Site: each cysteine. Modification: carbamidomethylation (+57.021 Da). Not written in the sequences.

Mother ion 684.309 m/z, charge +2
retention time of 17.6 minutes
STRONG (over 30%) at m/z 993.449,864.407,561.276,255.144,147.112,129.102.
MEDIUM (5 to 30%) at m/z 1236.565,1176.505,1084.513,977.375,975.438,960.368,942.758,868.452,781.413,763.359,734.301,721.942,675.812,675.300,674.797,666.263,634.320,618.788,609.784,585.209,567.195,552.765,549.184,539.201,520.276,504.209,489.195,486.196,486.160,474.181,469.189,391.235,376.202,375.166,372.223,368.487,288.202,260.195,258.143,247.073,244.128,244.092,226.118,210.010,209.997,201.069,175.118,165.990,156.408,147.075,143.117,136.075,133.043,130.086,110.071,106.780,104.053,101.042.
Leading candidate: MDKETENEMLK
Match confidence: 90%
Also possible: n/a
Mods: none; Elemental formula: C55H94N14O22S2; Calculated monoisotopic mass: 1366.6109 Da; Intensity explained: 61%; Bonds covered: 10 of 10; Neutral mass: 1366.603 Da
What each peak is: y1 = 147.112, y2 = 260.195, y3 = 391.235, y4 = 520.276, y5 = 634.320, y6 = 763.359, y7 = 864.407, y8 = 993.449, y9^2 = 561.276, y10 = 1236.565, y10^2 = 618.788, b2 = 247.073, b3 = 375.166, b4 = 504.209, b6 = 734.301, b8 = 977.375, b8^2 = 489.195, y1-H2O = 129.102, y1-NH3 = 130.086, y8-H2O = 975.438, y9-NH3^2 = 552.765, y10-H2O^2 = 609.784, b4-H2O = 486.196, parent-H2O^2 = 675.300, EN internal = 244.092, DK internal = 244.128, KE internal = 258.143, ETEN internal = 474.181, Imm-M = 104.053

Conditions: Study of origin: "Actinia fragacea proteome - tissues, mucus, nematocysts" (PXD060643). The sample comes from Actinia fragacea. Conditions of this sample: extract: SDT buffer protein extract, trypsin digest. The protease here was trypsin. Measurements were performed with Q Exactive HF as the instrument.